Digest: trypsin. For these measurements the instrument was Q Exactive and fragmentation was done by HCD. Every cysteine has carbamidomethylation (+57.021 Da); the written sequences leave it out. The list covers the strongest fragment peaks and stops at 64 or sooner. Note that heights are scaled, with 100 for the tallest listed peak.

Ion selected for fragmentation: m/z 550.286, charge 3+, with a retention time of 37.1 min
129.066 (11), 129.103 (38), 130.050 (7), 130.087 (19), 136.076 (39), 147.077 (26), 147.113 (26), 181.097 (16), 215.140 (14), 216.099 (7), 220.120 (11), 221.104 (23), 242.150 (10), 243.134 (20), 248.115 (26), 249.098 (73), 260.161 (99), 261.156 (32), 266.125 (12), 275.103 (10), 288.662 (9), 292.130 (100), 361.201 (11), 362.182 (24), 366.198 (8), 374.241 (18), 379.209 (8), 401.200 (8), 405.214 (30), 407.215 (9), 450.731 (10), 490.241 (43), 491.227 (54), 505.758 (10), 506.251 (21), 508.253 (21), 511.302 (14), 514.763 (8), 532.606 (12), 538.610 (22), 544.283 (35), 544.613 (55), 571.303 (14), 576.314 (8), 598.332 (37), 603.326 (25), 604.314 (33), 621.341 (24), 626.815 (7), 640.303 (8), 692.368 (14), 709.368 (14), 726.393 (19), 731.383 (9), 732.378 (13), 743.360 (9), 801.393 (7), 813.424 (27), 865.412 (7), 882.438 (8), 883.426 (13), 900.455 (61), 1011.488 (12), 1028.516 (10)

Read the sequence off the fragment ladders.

The neutral mass of the precursor (m/z 550.286, 3+) is 1647.836 Da.

y series, reading in from the C-terminus, initial value water plus a proton (19.018):
y1 147.113: +128.095 = K
y2 261.156: +114.043 = N
y3 374.241: +113.085 = L/I
y4 511.302: +137.061 = H
y5 598.332: +87.030 = S
y6 726.393: +128.061 = Q
y7 813.424: +87.031 = S
y8 900.455: +87.031 = S
y9 1028.516: +128.061 = Q
Delta (MH+ - last y): 620.33 = an unassigned stretch

The b ions, taken from the N-terminus, build up from a proton (1.007):
b2 266.125: +265.118 = a gap, perhaps H + Q
b3 379.209: +113.084 = L/I
b4 508.253: +129.044 = maybe E
b5 621.341: +113.088 = L/I

Putting the steps together: {265.118}L{129.044}LQSSQSHLNK. This is not a full sequence. L is written for L/I.

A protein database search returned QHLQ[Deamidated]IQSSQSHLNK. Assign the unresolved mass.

The gap of 265.118 is QH, calculated 265.117.
The gap of 129.044 is Q[Deamidated], calculated 129.043.
Its calculated mass is 1647.833 Da, and the precursor gives 1647.836.

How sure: very strong
Labelled peaks:
| m/z | ion |
|---|---|
| 249.10 | b2-NH3 |
| 900.46 | y8 |
| 544.61 | precursor-NH3+++ |
| 491.23 | b4-NH3 |
| 490.24 | b4-H2O |
| 129.10 | y1-H2O |
| 598.33 | y5 |
| 544.28 | precursor-H2O+++ |
| 604.31 | b5-NH3 |
| 261.16 | y2 |
| 813.42 | y7 |
| 248.12 | b2-H2O |
| 147.11 | y1 |
| 603.33 | b5-H2O |
| 621.34 | b5 |
| 362.18 | b3-NH3 |
| 508.25 | b4 |
| 506.25 | y9-NH3++ |
| 243.13 | int LQ[Deamidated] |
| 726.39 | y6 |
| 130.09 | y1-NH3 |
| 374.24 | y3 |
| 511.30 | y4 |
| 571.30 | y10++ |
| 692.37 | y12++ |
| 215.14 | int LQ[Deamidated]-CO |
| 709.37 | y6-NH3 |
| 883.43 | y8-NH3 |
| 1011.49 | y9-NH3 |
| 266.13 | b2 |
| 361.20 | b3-H2O |
| 450.73 | y8++ |
| 1028.52 | y9 |
| 505.76 | y9-H2O++ |
| 242.15 | int IQ |
| 731.38 | b6-H2O |
| 407.22 | y7++ |
| 743.36 | b13-NH3++ |
| 379.21 | b3 |
| 514.76 | y9++ |
| 882.44 | y8-H2O |
| 366.20 | b6-H2O++ |
| 216.10 | int QS |
| 626.82 | y11-H2O++ |